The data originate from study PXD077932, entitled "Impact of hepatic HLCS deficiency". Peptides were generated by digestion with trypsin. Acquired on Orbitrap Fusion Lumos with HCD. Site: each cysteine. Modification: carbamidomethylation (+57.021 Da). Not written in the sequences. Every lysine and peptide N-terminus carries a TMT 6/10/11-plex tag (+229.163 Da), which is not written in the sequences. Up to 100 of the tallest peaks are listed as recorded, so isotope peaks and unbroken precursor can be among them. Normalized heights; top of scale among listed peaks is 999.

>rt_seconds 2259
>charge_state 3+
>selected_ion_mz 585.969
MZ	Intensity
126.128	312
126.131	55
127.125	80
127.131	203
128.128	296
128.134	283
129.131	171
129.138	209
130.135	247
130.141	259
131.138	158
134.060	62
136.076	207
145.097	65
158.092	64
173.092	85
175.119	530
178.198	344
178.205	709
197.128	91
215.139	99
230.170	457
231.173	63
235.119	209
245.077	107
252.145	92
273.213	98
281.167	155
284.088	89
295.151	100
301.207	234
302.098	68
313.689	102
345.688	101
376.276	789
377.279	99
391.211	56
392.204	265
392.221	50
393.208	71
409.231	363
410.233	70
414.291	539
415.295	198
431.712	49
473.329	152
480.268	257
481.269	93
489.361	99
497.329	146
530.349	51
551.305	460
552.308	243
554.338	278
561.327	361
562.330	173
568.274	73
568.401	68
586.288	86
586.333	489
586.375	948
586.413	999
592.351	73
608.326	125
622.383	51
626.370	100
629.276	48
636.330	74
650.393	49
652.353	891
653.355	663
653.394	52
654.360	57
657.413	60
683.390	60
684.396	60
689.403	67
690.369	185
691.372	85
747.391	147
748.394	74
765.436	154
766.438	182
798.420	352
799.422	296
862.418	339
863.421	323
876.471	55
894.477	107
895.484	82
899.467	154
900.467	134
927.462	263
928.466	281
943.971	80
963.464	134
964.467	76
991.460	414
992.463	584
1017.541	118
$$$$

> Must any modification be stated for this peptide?
Yes, as follows: oxidation on M3.

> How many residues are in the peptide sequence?
Its length is 14 residues.

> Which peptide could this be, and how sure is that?
ALM[Oxidation]EGDEITAAPHR, probability 99%

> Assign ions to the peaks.
652.353 y6, 653.355 y6 iso1, 414.291 b2, 175.119 y1, 551.305 y5, 230.170 whole tag, 991.460 b7, 409.231 y3, 561.327 b3, 798.420 b6-64, 862.418 b6, 863.421 b6 iso1, 126.128 reporter ion, 128.128 reporter ion, 799.422 b6-64 iso1, 128.134 reporter ion, 928.466 b7-64 iso1, 392.204 y3-17, 927.462 b7-64, 130.141 reporter ion, 480.268 y4, 130.135 reporter ion, 552.308 y5 iso1, 301.207 b1, 129.138 reporter ion, 235.119 int. PH, 127.131 reporter ion, 415.295 b2 iso1, 690.369 b4, 562.330 b3 iso1, 129.131 reporter ion, 131.138 reporter ion, 765.436 y7, 747.391 b5, 497.329 b3-64, 963.464 a7, 894.477 y8, 245.077 int. DE, 295.151 y2-17, 626.370 b4-64, 215.139 int. IT, 273.213 a1, 481.269 y4 iso1, 197.128 int. IT-18, 284.088 int. EGD-18, 173.092 int. TA, 691.372 b4 iso1, 895.484 y8 iso1, 127.125 reporter ion, 964.467 a7 iso1, 748.394 b5 iso1, 393.208 y3-17 iso1, 410.233 y3 iso1, 302.098 int. EGD, 145.097 int. TA-28, 158.092 y1-17, 231.173 whole tag iso1, 683.390 b5-64, 654.360 y6 iso2, 876.471 y8-18, 126.131 reporter ion

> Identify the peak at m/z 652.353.
Ion y6 is the peak at m/z 652.353: the last 6 residues (TAAPHR), charge 1+.

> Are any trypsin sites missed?
Count: 0.

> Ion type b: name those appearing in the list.
b1, b2, b3, b4, b5, b6 and b7.

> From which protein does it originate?
Cilia- and flagella-associated protein 410 (Cfap410, Q8C6G1), residues 134 to 147.